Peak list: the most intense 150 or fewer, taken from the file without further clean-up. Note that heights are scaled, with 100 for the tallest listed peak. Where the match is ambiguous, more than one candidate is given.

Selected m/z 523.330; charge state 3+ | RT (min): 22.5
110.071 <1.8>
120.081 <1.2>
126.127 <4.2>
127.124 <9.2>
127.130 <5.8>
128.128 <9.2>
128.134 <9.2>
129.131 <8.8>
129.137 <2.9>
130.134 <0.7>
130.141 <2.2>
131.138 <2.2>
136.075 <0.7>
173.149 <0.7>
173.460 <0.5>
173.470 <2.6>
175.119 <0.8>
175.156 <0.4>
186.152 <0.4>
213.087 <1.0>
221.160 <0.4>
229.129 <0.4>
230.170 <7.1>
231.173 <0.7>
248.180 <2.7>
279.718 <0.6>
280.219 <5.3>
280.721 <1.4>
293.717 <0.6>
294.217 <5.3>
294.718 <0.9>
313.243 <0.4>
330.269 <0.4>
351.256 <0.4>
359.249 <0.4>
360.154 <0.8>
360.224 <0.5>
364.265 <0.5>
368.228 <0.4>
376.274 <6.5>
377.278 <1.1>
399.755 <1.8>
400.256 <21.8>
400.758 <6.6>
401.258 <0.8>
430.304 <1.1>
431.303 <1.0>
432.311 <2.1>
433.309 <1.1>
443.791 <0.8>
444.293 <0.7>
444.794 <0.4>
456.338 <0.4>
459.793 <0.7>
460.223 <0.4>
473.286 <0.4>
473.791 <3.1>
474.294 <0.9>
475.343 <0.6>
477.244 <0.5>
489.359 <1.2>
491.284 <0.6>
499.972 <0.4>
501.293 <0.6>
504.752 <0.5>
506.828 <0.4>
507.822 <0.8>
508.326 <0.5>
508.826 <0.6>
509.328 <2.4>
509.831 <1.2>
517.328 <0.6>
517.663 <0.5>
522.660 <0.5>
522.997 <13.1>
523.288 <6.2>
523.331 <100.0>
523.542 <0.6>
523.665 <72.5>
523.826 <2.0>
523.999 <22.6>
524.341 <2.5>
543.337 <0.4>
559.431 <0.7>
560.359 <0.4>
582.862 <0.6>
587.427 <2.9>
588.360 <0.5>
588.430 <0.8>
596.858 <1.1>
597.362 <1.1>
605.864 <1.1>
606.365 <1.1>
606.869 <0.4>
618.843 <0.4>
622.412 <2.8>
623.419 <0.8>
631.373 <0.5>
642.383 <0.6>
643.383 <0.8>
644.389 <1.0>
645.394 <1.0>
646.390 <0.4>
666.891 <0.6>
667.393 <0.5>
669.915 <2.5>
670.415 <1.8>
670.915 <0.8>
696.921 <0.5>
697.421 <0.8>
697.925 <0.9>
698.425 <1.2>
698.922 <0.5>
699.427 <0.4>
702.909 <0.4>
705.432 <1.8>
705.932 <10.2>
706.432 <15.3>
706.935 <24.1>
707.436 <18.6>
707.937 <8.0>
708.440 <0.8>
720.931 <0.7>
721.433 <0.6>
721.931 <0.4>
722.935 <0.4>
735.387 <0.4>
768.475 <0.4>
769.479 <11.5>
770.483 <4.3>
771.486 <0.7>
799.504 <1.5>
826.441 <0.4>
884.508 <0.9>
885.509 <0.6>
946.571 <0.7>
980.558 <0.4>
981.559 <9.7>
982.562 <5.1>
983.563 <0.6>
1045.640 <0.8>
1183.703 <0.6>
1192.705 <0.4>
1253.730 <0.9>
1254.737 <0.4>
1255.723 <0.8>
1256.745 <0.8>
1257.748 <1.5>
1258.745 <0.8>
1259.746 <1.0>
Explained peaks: 120.081 (imm(F)), 126.127 (reporter), 127.124 (reporter), 127.130 (reporter), 128.128 (reporter), 128.134 (reporter), 129.131 (reporter), 129.137 (reporter), 130.134 (reporter), 130.141 (reporter), 131.138 (reporter), 230.170 (intact tag), 231.173 (intact tag isotope), 294.217 (b1++), 294.718 (b1++ isotope), 359.249 (y1-NH3+), 360.154 (internal PDF), 376.274 (y1+), 377.278 (y1+ isotope), 400.256 (b3++), 400.758 (b3++ isotope), 401.258 (b3++ 2nd isotope), 473.791 (b4++), 474.294 (b4++ isotope), 491.284 (y6++), 517.328 (prec-H2O+++), 517.663 (prec-H2O+++ isotope), 523.331 (prec+++), 523.665 (prec+++ isotope), 523.999 (prec+++ 2nd isotope), 559.431 (a1+), 587.427 (b1+), 588.430 (b1+ isotope), 596.858 (b6++), 597.362 (b6++ isotope), 622.412 (y3+), 623.419 (y3+ isotope), 769.479 (y4+), 770.483 (y4+ isotope), 771.486 (y4+ 2nd isotope), 799.504 (b3+), 884.508 (y5+), 885.509 (y5+ isotope), 946.571 (b4+), 981.559 (y6+), 982.562 (y6+ isotope), 983.563 (y6+ 2nd isotope), 1045.640 (b5+), 1192.705 (b6+)
Best match: (tmt)-K(tmt)PDFVFK(tmt)
Estimated confidence: 99%
Modifications: a TMT 6/10/11-plex tag on the N-terminus, a TMT 6/10/11-plex tag on K1 and a TMT 6/10/11-plex tag on K7; Monoisotopic mass: 1566.9742 Da; From protein: DNA-directed RNA polymerase subunit (CTHT_0045300, G0S9C1); Location: 1073-1079; Protein's organism: Chaetomium thermophilum; Stretches of unproven order: none

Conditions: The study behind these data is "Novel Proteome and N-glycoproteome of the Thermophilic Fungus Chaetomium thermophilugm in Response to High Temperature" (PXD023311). organism=Thermochaetoides thermophila. Conditions of this sample: strain: CGMCC 3.17990; material: mycelium; medium: CCM medium; time: 3 days growth; temperature: 30, 50 and 55 °C mixed in one TMT set; fraction: 4. The enzyme used for digestion was trypsin. Acquired on Q Exactive Plus with HCD.